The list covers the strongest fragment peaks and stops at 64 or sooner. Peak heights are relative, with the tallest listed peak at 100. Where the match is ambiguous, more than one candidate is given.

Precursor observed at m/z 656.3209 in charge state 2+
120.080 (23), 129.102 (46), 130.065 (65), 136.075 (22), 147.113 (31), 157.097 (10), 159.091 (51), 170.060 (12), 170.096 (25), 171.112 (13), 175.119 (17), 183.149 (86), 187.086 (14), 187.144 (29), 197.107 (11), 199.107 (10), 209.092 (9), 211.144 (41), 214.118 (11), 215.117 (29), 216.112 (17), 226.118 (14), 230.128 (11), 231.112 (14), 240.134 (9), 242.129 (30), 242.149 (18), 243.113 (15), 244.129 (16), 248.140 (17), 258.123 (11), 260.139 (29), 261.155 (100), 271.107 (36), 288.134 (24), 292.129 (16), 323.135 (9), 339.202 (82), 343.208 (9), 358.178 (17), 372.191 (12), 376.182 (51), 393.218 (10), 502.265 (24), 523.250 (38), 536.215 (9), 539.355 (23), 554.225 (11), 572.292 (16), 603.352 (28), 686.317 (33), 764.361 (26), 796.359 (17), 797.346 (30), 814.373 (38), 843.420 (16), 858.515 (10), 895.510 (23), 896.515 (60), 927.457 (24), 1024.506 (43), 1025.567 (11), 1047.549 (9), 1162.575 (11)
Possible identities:
- WTPIQYFN[+0.9840]NK (near certain, 98%)
Modified residues: deamidation on N8; Chemical formula: C63H86N14O17; Calculated monoisotopic mass: 1310.6295 Da; Explained intensity: 46%; Protein match: Unconventional myosin-If (MYO1F, O00160); Taxon: Homo sapiens; Observed mass: 1310.627 Da; Residues the ladder does not order: W1-T2
Assigned peaks:
147.113: y1
261.155: y2
376.182: y3
523.250: y4
686.317: y5
814.373: y6
927.457: y7
1024.506: y8
288.134: b2
129.102: y1-H2O
244.129: y2-NH3
797.346: y6-NH3
260.139: a2
339.202: int PIQ
502.265: int PIQY
554.225: int QYFN[+0.9840]
764.361: int PIQYFN[+0.9840]
120.080: immonium F
136.075: immonium Y
159.091: immonium W

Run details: In terms of species, the sample is from Homo sapiens. The sample: clinical group: histologically normal; time: adult; material: CD8+ T cells; extract: SDS-PAGE gel protein fractionation; method: gel fractionation, LTQ Orbitrap Elite; fraction: 07. The sample was digested using trypsin. Fragmentation = HCD.